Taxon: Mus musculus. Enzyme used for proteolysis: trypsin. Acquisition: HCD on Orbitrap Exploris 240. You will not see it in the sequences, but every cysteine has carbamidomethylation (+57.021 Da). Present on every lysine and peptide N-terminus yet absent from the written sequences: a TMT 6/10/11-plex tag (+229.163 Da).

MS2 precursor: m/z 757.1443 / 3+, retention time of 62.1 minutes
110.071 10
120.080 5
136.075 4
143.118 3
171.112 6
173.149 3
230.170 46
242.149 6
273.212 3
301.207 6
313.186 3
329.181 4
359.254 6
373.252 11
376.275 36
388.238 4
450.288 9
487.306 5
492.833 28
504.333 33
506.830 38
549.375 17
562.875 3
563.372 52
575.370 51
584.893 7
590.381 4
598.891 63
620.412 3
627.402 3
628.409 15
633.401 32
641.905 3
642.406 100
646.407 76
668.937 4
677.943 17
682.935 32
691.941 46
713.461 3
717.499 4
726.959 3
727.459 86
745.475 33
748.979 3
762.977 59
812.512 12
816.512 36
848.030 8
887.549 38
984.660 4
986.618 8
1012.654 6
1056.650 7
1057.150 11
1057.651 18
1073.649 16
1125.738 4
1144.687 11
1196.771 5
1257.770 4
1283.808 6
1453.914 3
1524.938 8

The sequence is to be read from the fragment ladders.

The precursor at m/z 757.1443, charge 3+, has a neutral mass of 2268.411 Da.

Beginning at water plus a proton (19.018), read the y ions from the C-terminus:
y1 376.275: +357.257 = K(+229.16)
y2 504.333: +128.058 = Q
y3 575.370: +71.037 = A
y4 646.407: +71.037 = A
y5 745.475: +99.068 = V
y6 816.512: +71.037 = A
y7 887.549: +71.037 = A
y8 986.618: +99.069 = V
y9 1073.649: +87.031 = S
y10 1144.687: +71.038 = A
y11 1257.770: +113.083 = L/I
Mass difference, last y ion to MH+: 1011.65 = a gap, left open

The b-ion series, read from the N-terminus, with a start of 1.007 (one proton):
b1 301.207: +300.200 = A with the terminal +229.16
b2 388.238: +87.031 = S
b 1012.654: +624.416 = a gap, left open
b 1125.738: +113.084 = L/I
b 1196.771: +71.033 = A
b 1283.808: +87.037 = S
b 1453.914: +170.106 = a mass that would fit A + V, or G + L/I
b 1524.938: +71.024 = A

So far the sequence reads AS{624.416}LASVAAVAAQK, with masses in place of the unread parts. Mass does not tell L from I, so L stands for either.

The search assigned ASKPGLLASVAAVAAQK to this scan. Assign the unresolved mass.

- K(+229.16)PGL: calculated 624.416, observed 624.416
Calculated mass 2268.414 Da; observed 2268.411 Da.

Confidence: high, 99%
Fragment annotation: y1 at 376.275, y2 at 504.333, y3 at 575.370, y4 at 646.407, y5 at 745.475, y6 at 816.512, y7 at 887.549, y8 at 986.618, y9 at 1073.649, y10 at 1144.687, y11 at 1257.770, b1 at 301.207, b2 at 388.238, b3++ at 373.252, b5++ at 450.288, b6 at 1012.654, b6++ at 506.830, b7 at 1125.738, b7++ at 563.372, b8 at 1196.771, b8++ at 598.891, b9 at 1283.808, b9++ at 642.406, b10++ at 691.941, b11 at 1453.914, b11++ at 727.459, b12 at 1524.938, b12++ at 762.977, b13++ at 812.512, b14++ at 848.030, y2-NH3 at 487.306, b8-NH3++ at 590.381, b9-H2O++ at 633.401, b10-H2O++ at 682.935, a1 at 273.212, a3 at 717.499, a6 at 984.660, int. GL-CO at 143.118, int. GL at 171.112, int. VAA at 242.149, int. AAVA at 313.186, int. ASVA at 329.181, tag ion at 230.170